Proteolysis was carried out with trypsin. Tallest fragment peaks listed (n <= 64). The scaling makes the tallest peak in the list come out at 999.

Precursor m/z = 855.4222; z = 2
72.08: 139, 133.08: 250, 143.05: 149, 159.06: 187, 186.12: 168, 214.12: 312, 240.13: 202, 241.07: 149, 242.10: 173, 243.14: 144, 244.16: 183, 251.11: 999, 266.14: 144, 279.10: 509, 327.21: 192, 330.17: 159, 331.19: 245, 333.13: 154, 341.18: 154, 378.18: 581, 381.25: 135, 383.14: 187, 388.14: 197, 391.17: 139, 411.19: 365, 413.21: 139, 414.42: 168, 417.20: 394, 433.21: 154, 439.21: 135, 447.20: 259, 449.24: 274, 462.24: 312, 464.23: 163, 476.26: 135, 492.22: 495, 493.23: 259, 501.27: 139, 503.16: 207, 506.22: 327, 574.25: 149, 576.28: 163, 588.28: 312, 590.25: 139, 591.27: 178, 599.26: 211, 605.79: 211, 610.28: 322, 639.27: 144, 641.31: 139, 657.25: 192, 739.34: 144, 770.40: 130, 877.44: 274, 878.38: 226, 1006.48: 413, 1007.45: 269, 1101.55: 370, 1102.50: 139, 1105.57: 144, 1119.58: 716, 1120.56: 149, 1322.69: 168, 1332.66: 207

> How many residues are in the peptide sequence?
Number of residues: 14.

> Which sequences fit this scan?
DYVNVIETSLNEWK 0.99

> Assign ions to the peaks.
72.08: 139 Imm-V, 133.08: 250 ?, 143.05: 149 ?, 159.06: 187 ?, 186.12: 168 ?, 214.12: 312 ?, 240.13: 202 ?, 241.07: 149 ?, 242.10: 173 ?, 243.14: 144 ?, 244.16: 183 ?, 251.11: 999 a2, 266.14: 144 ?, 279.10: 509 b2, 327.21: 192 ?, 330.17: 159 ?, 331.19: 245 ?, 333.13: 154 ?, 341.18: 154 ?, 378.18: 581 b3, 381.25: 135 ?, 383.14: 187 ?, 388.14: 197 ?, 391.17: 139 ?, 411.19: 365 ?, 413.21: 139 ?, 414.42: 168 ?, 417.20: 394 ?, 433.21: 154 ?, 439.21: 135 y7++, 447.20: 259 ?, 449.24: 274 ?, 462.24: 312 y3, 464.23: 163 ?, 476.26: 135 int YVNV, 492.22: 495 b4, 493.23: 259 ?, 501.27: 139 ?, 503.16: 207 ?, 506.22: 327 ?, 574.25: 149 b5-NH3, 576.28: 163 y4, 588.28: 312 ?, 590.25: 139 ?, 591.27: 178 b5, 599.26: 211 ?, 605.79: 211 ?, 610.28: 322 ?, 639.27: 144 ?, 641.31: 139 ?, 657.25: 192 ?, 739.34: 144 ?, 770.40: 130 ?, 877.44: 274 y7, 878.38: 226 ?, 1006.48: 413 y8, 1007.45: 269 ?, 1101.55: 370 y9-H2O, 1102.50: 139 y9-NH3, 1105.57: 144 ?, 1119.58: 716 y9, 1120.56: 149 ?, 1322.69: 168 ?, 1332.66: 207 y11

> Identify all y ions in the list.
y3, y4, y7, y8, y9 and y11.